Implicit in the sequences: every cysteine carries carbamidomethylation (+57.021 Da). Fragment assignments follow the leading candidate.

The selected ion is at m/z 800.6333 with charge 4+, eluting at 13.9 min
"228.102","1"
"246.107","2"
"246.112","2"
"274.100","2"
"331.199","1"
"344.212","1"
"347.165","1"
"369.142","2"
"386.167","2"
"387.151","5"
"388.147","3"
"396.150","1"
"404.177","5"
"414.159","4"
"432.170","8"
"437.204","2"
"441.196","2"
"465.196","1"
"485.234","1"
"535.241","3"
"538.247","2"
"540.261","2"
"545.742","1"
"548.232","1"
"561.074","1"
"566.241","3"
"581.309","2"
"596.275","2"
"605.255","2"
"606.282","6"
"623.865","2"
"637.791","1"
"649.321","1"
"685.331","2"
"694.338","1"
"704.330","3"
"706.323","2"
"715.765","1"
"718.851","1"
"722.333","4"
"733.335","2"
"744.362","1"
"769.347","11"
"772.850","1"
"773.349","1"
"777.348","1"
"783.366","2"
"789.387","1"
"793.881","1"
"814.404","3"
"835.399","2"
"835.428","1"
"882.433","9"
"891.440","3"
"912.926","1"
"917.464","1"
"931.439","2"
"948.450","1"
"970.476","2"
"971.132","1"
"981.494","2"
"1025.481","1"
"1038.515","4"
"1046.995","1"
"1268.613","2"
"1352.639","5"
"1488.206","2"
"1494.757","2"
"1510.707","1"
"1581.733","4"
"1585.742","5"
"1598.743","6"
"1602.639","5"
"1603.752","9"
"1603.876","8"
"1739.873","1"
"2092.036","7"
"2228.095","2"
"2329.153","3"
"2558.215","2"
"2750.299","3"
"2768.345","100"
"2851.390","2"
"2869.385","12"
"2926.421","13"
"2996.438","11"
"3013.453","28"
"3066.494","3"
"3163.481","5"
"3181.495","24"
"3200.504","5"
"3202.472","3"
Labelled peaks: 596.275 y5 | 733.335 y6 +H | 931.439 y8 +PT | 637.791 y12 2+ | 706.323 y13 2+ +H | 1510.707 y14 +V | 912.926 y18 2+ | 948.450 y19 2+ +A | 2092.036 y21 +PV | 2558.215 y25 | 2768.345 y27 +PL | 2869.385 y28 +T | 2926.421 y29 +G | 3013.453 y30 +S | 274.100 b3 +DAS | 432.170 b5 +GT | 789.387 b25 3+ | 2750.299 y27-H2O | 2851.390 y28-H2O | 2996.438 y30-NH3 | 3066.494 y31-H2O | 414.159 b5-H2O | 545.742 b11-H2O 2+ | 246.107 a3 | 404.177 a5 | 441.196 int PLDD | 540.261 int PLDDV
Candidates, best first:
  DASGTPLDDVHPVAGGTVVHASANPTHSNYGR	90%
PTMs: none | Molecular formula: C135H207N43O48 | Monoisotopic mass: 3198.5079 Da | Explained intensity: 52% | Source protein: Peptidase M23 (Amuc_0465, B2UNJ1) | Position in protein: 96-127

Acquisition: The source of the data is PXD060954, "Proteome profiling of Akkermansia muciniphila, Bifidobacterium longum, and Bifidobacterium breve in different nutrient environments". Sample organism: Akkermansia muciniphila ATCC BAA-835. The sample: strain: ATCC BAA-835; treatment: monoculture; medium: BHI base medium; material: cell pellet; time: 24 h. Enzyme: trypsin. Source instrument: timsTOF Pro.